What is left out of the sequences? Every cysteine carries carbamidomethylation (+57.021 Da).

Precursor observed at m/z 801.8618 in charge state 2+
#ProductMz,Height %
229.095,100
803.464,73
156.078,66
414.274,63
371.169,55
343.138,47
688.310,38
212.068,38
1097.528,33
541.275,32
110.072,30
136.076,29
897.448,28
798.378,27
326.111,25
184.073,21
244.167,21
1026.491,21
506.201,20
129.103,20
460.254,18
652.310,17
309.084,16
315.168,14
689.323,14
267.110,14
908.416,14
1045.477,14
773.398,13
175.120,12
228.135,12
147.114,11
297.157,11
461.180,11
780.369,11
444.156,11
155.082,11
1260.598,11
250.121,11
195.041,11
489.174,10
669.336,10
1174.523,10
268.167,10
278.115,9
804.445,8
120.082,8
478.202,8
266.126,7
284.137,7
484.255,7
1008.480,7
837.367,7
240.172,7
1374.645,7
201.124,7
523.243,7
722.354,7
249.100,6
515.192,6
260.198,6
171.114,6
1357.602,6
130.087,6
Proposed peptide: NNNYAEVEQGISQH
Est. probability: 0.99
Also possible: n/a
Calculated monoisotopic mass: 1601.7070 Da; Precursor error: +1.3 ppm; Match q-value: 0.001; Source protein: Copper transport protein CTR1 (CTR1, Q59NP1); Taxon: Candida albicans; Order taken from the database: none
Peak annotations: 229.10 b2 | 156.08 y1 | 371.17 y3 | 343.14 b3 | 212.07 b2-NH3 | 1097.53 y10 | 541.28 y5 | 110.07 imm. H | 136.08 imm. Y | 897.45 y8 | 798.38 y7 | 326.11 b3-NH3 | 1026.49 y9 | 506.20 b4 | 652.31 y6-NH3 | 267.11 y2-NH3 | 780.37 y7-H2O | 1260.60 y11 | 250.12 NY-CO internal | 489.17 b4-NH3 | 669.34 y6 | 278.12 NY internal | 266.13 y2-H2O | 284.14 y2 | 484.26 y4 | 1008.48 y9-H2O | 1374.65 y12 | 201.12 IS internal | 171.11 GI internal | 1357.60 y12-NH3

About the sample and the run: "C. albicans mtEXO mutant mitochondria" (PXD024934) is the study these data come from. Biological source: Candida albicans. Conditions of this sample: material: isolated mitochondria; extract: FASP trypsin digest. Proteolysis was carried out with trypsin. Mass spectrometer LTQ Orbitrap Elite, fragmentation HCD.